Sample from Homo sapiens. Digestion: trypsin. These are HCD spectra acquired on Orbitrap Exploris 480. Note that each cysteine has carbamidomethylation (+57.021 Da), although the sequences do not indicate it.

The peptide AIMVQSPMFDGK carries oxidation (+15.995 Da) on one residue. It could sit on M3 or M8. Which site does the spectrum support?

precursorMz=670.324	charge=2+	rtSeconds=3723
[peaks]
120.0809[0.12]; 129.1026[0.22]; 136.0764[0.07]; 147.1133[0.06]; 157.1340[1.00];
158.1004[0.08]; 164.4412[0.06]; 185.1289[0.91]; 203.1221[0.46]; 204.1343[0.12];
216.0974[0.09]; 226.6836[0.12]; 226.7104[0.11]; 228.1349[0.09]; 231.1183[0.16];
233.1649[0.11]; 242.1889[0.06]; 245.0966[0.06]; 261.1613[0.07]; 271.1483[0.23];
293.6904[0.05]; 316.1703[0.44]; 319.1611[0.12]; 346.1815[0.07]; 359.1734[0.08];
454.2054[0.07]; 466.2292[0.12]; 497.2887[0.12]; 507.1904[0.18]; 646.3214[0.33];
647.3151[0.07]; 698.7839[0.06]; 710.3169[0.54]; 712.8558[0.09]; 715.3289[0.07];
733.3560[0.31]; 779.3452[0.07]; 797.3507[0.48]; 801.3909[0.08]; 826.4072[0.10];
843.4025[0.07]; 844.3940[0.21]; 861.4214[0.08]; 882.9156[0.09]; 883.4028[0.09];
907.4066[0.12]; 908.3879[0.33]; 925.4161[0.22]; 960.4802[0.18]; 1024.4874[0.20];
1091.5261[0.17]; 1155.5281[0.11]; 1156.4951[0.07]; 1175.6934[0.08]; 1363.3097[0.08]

Position of the modification: M8. Written out: AIMVQSPM(+15.99)FDGK. Ion evidence (b3 at 316.1703, y6 at 710.3169 and y7 at 797.3507) fits M8, not M3.

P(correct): 0.95
Labelled peaks:
m/z 157.1340: a2
m/z 185.1289: b2
m/z 710.3169: y6
m/z 797.3507: y7
m/z 203.1221: MV-CO internal
m/z 316.1703: b3
m/z 646.3214: y6-CH4SO
m/z 908.3879: y8-NH3
m/z 733.3560: y7-CH4SO
m/z 925.4161: y8
m/z 129.1026: y1-H2O
m/z 1024.4874: y9
m/z 507.1904: PM(+15.99)FD internal
m/z 960.4802: y9-CH4SO
m/z 1091.5261: y10-CH4SO
m/z 231.1183: MV internal
m/z 466.2292: y4
m/z 319.1611: y3
m/z 907.4066: y8-H2O
m/z 120.0809: F immonium
m/z 204.1343: y2
m/z 1155.5281: y10
m/z 216.0974: QS internal
m/z 228.1349: VQ internal
m/z 359.1734: MVQ internal
m/z 454.2054: y8-H2O(2+)
m/z 779.3452: y7-H2O
m/z 147.1133: y1
m/z 245.0966: PM(+15.99) internal